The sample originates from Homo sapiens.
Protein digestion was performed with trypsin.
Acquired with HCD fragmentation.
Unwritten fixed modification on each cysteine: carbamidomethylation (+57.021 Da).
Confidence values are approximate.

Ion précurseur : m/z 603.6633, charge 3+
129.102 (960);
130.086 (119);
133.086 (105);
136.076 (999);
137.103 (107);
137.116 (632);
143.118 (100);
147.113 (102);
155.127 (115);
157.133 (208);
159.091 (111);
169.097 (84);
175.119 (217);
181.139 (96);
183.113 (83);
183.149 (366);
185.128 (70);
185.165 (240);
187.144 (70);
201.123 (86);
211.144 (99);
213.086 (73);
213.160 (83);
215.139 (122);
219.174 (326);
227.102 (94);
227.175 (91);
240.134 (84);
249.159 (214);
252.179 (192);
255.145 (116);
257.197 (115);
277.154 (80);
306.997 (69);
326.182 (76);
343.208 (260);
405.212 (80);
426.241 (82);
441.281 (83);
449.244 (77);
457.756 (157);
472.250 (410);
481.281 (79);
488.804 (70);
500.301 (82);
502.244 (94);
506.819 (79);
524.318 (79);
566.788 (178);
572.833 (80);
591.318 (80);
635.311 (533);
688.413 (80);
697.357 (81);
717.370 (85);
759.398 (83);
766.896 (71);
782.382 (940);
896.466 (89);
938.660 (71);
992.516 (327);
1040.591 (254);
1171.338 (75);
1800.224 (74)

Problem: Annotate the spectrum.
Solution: Y immonium (136.076), b2-NH3 (169.097), y1 (175.119), y2-NH3 (255.145), y3-NH3 (326.182), y3 (343.208), b8-NH3^2 (449.244), b8^2 (457.756), y4 (472.250), y5 (635.311), b6 (688.413), y6 (782.382), y8 (992.516)

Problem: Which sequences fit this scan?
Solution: KGKVFQEPLFYEAPR
Probability: 99%
Other candidates: nothing close

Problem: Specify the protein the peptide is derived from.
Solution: Procathepsin L (CTSL, P07711), residues 102 to 116.

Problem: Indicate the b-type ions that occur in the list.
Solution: b6 and b8.